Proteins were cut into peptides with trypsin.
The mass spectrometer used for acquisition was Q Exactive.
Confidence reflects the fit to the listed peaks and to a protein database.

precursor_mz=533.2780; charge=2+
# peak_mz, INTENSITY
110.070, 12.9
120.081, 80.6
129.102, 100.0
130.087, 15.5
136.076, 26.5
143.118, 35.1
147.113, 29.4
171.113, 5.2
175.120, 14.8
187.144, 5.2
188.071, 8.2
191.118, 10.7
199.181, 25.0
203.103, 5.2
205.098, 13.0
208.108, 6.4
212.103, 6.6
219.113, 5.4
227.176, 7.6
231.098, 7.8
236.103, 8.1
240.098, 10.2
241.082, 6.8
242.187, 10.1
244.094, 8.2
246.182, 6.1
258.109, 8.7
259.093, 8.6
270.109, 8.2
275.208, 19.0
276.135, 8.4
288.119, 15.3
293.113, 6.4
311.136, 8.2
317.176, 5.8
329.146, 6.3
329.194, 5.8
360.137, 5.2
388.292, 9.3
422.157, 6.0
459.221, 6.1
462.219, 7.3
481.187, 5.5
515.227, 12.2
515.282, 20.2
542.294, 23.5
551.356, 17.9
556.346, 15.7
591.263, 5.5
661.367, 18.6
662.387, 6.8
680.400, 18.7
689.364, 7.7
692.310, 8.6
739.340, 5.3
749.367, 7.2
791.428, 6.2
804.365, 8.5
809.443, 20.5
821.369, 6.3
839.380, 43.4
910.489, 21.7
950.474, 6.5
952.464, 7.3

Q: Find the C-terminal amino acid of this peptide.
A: Lysine, symbol K.

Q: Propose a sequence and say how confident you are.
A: IIFTEGEEK
ID confidence: near certain

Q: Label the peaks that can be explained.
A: 147.113 [y1], 462.219 [y4], 591.263 [y5], 692.310 [y6], 839.380 [y7], 952.464 [y8], 227.176 [b2], 129.102 [y1-H2O], 130.087 [y1-NH3], 821.369 [y7-H2O], 199.181 [a2], 270.109 [internal TEG-H2O], 288.119 [internal TEG], 120.081 [imm. F]
Likely interfering peptide: GIKNEFTEEYLKK (3+, m/z 533.62): 171.113 [b2], 275.208 [y2], 388.292 [y3], 542.294 [b5], 551.356 [y4], 680.400 [y5], 689.364 [b6], 809.443 [y6], 910.489 [y7]